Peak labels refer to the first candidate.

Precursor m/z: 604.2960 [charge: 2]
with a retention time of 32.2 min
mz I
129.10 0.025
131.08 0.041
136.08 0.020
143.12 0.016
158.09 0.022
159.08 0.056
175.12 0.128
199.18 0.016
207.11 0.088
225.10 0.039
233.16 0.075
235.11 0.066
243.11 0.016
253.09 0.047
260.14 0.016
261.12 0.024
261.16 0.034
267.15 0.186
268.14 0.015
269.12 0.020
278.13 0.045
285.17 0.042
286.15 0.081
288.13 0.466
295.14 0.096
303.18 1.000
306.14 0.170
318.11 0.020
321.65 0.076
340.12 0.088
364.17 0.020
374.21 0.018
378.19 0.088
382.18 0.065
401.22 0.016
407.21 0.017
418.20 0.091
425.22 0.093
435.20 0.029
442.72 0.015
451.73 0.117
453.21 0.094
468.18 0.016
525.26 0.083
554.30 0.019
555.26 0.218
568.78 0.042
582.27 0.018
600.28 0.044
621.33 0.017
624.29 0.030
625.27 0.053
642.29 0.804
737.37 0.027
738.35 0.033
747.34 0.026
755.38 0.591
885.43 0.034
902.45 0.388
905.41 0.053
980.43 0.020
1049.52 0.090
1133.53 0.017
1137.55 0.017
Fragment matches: a2 at 131.08; y1-NH3 at 158.09; b2 at 159.08; y1 at 175.12; internal SF-CO at 207.11; internal SH at 225.10; internal FL-CO at 233.16; internal SF at 235.11; internal HD at 253.09; internal FL at 261.16; internal FF-CO at 267.15; y2-H2O at 285.17; y2-NH3 at 286.15; b3-H2O at 288.13; internal FF at 295.14; y2 at 303.18; b3 at 306.14; y5++ at 321.65; internal SHD at 340.12; internal SFF-H2O at 364.17; y6++ at 378.19; internal SFF at 382.18; y3 at 418.20; a4 at 425.22; b4-H2O at 435.20; y7-H2O++ at 442.72; y7++ at 451.73; b4 at 453.21; internal SHDQ at 468.18; y8++ at 525.26; y4 at 555.26; y9++ at 568.78; y5-H2O at 624.29; y5-NH3 at 625.27; y5 at 642.29; y6-H2O at 737.37; y6-NH3 at 738.35; y6 at 755.38; y7-NH3 at 885.43; y7 at 902.45; b8 at 905.41; y8 at 1049.52
Interpretation: ASFFLSHDQR
P(correct): 0.99
Mods: none; Chemical formula: C54H78N16O16; Cleavages seen: 9 of 9; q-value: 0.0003; Protein match: Phosphatidylinositol 4-phosphate 5-kinase-like protein 1 (PIP5KL1, Q5T9C9); Protein positions: 140-149; Species: Homo sapiens; Measured neutral mass: 1206.577 Da

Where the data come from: Organism(s): Homo sapiens. Sample details: material: lens fiber cells; extract: urea-insoluble fraction. Enzymatic digestion was performed using trypsin. Tandem mass spectra were obtained on Q Exactive by means of HCD fragmentation.